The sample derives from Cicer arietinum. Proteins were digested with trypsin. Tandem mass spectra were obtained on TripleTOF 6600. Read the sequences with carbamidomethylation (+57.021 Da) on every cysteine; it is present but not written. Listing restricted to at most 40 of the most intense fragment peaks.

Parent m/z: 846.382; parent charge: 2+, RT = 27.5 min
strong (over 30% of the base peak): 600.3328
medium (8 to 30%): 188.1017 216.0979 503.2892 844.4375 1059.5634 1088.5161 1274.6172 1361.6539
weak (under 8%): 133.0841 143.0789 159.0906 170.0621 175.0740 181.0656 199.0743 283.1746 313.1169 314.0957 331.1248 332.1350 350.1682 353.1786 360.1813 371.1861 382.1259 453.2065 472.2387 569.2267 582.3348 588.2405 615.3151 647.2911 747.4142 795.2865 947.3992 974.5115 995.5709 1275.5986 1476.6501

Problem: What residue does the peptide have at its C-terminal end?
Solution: The residue is lysine (K).

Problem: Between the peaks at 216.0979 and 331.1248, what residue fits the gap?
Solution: That is a gap of 115.0269, so it matches aspartate (D) (residue mass 115.0269).

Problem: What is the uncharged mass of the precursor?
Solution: 1690.749 Da = 2 × (m/z − 1.00728).

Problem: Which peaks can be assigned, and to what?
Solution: 600.33 y_6; 503.29 y_5; 216.10 b_2; 1274.62 y_11; 1361.65 y_12; 188.10 a_2; 1088.52 y_10; 1476.65 y_13; 582.33 y_6-H2O; 159.09 imm W; 199.07 b_2-NH3; 313.12 b_3-H2O; 314.10 b_3-NH3; 331.12 b_3; 747.41 y_7

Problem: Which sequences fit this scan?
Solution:
1) NTDSWDEPFPPASTK [99%]

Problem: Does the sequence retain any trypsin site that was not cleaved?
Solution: None present.

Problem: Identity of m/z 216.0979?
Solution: The peak at m/z 216.0979 belongs to b_2, i.e. the first 2 residues (NT), charge 1+.